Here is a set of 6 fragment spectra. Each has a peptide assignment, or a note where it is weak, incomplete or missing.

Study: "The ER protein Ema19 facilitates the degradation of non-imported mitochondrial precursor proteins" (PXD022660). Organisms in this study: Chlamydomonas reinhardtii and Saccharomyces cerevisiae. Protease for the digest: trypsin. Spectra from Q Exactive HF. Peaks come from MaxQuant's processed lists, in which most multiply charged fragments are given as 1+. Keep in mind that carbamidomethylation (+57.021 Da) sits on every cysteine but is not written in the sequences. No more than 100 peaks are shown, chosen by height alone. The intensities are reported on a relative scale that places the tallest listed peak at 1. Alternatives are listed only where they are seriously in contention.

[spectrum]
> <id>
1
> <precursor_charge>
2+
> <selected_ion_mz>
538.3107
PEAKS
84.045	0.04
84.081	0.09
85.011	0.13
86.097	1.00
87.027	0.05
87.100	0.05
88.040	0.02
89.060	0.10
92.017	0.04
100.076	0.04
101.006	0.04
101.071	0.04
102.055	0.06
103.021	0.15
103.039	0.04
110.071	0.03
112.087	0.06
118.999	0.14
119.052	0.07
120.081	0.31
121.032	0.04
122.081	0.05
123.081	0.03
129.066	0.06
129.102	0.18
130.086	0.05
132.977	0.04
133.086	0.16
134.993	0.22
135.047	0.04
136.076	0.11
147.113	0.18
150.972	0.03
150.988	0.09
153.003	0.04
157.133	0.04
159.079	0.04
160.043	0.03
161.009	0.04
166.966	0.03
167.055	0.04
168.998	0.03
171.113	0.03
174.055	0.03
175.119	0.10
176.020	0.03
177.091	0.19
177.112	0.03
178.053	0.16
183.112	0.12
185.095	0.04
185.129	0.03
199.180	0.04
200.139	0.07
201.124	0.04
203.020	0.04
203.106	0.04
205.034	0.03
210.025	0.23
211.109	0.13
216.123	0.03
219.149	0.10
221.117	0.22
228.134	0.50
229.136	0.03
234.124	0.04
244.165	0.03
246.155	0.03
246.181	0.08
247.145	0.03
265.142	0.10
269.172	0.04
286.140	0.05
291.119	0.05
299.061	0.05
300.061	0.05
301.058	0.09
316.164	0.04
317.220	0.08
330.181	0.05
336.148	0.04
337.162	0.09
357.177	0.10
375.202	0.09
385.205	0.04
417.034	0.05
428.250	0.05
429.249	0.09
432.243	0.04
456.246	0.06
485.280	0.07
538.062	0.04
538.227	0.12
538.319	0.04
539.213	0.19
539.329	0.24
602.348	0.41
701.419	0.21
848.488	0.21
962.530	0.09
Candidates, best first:
1. LNFDILNVK, probability 70%
Fragment matches: 84.08 is immonium K-NH3, 86.10 is immonium L/I, 87.10 is immonium L/I+i, 88.04 is immonium D, 120.08 is immonium F, 129.10 is y1-H2O, 130.09 is y1-NH3, 147.11 is y1, 200.14 is a2, 211.11 is b2-NH3, 228.13 is b2, 229.14 is b2+i, 246.18 is y2, 375.20 is b3, 456.25 is internal DILN, 701.42 is y6, 848.49 is y7, 962.53 is y8

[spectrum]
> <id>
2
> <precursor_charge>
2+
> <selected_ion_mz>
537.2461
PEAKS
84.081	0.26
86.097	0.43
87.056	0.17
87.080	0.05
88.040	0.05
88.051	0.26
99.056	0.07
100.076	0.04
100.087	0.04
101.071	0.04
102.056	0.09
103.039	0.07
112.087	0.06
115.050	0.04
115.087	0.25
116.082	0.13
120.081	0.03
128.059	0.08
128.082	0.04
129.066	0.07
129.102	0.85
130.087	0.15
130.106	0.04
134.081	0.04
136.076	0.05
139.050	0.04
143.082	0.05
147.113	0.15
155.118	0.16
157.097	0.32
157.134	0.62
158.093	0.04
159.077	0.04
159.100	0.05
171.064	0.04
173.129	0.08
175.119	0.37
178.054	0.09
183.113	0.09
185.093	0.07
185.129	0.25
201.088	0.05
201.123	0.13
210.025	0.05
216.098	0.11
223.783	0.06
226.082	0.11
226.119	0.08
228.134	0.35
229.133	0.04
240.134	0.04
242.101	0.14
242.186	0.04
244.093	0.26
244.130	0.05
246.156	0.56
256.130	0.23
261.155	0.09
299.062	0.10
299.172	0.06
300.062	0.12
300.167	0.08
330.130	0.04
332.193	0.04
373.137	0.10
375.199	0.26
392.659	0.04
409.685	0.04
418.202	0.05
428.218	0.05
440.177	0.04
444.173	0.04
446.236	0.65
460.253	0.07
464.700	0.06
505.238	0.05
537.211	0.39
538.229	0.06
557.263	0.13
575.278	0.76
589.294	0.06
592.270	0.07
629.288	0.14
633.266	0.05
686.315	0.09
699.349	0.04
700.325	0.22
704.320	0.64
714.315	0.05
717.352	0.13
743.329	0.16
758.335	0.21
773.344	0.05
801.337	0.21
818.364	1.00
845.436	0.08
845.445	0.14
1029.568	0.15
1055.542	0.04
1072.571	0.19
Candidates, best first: no reliable match

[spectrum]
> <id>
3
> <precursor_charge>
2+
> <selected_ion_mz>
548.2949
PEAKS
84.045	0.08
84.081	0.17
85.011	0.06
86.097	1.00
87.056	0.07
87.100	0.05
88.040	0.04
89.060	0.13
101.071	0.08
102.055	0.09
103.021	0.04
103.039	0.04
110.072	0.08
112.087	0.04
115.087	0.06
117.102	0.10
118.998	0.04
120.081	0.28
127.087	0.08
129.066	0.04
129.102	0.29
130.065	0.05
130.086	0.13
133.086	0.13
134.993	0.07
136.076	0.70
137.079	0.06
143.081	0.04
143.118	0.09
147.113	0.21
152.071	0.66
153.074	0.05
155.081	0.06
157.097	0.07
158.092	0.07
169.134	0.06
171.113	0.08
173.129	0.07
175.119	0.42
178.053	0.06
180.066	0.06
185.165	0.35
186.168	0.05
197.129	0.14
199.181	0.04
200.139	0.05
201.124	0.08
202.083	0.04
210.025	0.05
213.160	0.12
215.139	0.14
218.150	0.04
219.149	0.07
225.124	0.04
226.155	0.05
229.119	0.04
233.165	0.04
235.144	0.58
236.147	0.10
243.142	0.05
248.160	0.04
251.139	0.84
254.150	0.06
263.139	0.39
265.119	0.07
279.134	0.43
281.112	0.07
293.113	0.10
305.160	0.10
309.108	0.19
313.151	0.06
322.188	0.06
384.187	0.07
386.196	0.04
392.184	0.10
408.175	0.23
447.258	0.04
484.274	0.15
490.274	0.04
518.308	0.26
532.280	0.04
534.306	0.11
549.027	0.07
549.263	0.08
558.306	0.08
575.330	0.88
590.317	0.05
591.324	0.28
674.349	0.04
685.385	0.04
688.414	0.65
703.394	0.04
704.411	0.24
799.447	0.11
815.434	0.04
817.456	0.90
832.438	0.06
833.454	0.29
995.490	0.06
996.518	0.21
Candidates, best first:
1. YVEIFPATR, probability 40%
Fragment matches: 84.05 is immonium E-H2O, 86.10 is immonium L/I, 87.10 is immonium L/I+i, 102.06 is immonium E, 112.09 is immonium R-NH3, 120.08 is immonium F, 136.08 is immonium Y, 137.08 is immonium Y+i, 158.09 is y1-NH3, 175.12 is y1, 235.14 is a2, 236.15 is a2+i, 263.14 is b2, 392.18 is b3, 591.32 is y5, 704.41 is y6, 833.45 is y7

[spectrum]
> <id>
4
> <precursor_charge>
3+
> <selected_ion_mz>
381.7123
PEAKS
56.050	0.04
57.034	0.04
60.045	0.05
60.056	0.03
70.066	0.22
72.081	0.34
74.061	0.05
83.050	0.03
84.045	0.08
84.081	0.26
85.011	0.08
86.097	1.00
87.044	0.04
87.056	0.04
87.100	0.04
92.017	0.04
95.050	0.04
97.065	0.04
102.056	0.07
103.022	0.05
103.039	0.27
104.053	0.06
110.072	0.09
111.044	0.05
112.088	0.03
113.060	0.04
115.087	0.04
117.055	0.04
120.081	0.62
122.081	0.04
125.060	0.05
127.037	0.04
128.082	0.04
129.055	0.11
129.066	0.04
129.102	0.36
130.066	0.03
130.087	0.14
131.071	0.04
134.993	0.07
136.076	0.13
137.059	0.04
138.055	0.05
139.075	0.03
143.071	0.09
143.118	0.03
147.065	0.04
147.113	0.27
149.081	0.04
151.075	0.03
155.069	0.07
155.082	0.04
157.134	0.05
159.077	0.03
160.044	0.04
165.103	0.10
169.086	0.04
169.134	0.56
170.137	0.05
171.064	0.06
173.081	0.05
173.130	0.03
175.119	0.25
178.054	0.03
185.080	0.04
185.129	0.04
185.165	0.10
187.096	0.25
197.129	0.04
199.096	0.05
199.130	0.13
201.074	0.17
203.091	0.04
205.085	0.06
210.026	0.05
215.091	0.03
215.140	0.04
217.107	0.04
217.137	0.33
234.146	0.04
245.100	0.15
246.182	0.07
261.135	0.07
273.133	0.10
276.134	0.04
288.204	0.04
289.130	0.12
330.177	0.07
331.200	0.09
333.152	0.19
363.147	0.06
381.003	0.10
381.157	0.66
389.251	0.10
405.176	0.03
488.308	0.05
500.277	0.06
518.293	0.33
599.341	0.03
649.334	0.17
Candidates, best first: unassigned

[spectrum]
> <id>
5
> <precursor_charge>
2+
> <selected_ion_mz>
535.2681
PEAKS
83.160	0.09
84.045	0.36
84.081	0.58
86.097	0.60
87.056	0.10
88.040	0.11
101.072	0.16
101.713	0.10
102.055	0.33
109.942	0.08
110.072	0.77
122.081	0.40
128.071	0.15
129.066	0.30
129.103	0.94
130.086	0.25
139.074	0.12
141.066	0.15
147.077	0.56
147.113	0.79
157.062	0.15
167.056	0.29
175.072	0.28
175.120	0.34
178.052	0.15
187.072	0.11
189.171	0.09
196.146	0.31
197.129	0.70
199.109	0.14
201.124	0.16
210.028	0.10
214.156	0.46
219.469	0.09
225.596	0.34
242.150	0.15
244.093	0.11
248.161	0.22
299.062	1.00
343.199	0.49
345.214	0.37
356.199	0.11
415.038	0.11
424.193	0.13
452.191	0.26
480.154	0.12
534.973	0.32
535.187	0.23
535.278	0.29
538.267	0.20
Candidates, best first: no reliable match

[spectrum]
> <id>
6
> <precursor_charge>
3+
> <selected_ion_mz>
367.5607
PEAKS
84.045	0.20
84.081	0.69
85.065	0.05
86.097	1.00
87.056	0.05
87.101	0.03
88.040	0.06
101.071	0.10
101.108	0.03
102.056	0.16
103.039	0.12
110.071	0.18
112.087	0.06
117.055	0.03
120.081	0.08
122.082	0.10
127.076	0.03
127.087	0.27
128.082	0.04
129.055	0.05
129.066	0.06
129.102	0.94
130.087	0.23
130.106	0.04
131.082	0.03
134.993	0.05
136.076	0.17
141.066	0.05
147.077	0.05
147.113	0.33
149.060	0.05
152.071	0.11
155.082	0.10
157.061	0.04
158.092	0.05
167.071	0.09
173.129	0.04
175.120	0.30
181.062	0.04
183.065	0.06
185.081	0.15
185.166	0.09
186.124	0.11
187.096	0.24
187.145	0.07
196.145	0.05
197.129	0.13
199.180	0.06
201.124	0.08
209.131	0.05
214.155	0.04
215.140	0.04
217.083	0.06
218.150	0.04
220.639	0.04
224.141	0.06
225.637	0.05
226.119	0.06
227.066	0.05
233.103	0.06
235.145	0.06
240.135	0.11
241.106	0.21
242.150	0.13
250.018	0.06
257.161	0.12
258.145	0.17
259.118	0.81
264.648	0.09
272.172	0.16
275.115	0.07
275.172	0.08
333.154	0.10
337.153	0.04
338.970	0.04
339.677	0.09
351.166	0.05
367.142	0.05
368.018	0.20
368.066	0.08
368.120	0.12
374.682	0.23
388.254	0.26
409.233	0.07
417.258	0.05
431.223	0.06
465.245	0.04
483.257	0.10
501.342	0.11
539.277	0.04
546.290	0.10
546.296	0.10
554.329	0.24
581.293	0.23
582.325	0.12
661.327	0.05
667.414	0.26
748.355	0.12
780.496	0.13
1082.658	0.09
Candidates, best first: no peptide assigned